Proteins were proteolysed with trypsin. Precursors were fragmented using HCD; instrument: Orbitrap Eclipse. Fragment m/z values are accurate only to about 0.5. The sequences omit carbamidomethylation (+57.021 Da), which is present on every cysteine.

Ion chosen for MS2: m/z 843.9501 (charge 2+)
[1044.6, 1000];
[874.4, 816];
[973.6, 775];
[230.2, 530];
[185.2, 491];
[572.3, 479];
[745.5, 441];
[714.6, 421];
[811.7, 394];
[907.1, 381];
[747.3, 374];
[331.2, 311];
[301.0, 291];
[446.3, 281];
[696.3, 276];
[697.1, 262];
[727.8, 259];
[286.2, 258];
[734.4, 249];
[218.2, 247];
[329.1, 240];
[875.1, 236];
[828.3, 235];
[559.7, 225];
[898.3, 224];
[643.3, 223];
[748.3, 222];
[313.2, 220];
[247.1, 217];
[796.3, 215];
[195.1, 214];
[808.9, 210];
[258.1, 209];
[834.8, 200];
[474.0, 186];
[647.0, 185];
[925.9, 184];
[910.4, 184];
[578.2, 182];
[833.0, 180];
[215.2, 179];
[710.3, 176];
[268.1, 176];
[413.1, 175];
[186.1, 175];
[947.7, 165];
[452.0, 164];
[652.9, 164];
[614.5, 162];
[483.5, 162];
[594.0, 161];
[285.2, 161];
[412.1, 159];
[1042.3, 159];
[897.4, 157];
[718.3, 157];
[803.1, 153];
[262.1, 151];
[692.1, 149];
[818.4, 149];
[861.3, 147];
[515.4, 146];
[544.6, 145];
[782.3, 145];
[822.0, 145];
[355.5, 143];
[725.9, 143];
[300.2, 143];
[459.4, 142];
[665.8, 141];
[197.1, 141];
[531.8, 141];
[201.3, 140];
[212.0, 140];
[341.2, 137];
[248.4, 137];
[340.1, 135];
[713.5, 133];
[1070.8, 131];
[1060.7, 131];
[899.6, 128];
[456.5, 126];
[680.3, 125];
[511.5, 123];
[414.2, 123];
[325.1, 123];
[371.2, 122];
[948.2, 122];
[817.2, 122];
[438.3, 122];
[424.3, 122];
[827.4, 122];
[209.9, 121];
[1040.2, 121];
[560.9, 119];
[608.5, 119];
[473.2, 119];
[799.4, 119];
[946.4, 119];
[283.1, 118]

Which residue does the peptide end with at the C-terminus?
That is lysine (K).

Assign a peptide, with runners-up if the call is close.
1) ALTQTQAVEGEIDLAK (0.99)

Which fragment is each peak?
185.2 b2; 218.2 y2; 268.1 b3-H2O; 286.2 b3; 313.2 y3-H2O; 331.2 y3; 446.3 y4; 515.4 b5; 643.3 b6; 714.6 b7; 745.5 y7; 874.4 y8; 973.6 y9; 1044.6 y10

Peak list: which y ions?
y2, y3, y4, y7, y8, y9 and y10.

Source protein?
DNA replication licensing factor MCM5 (Mcm5, P49718), residues 543 to 558.

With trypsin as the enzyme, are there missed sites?
No site was missed.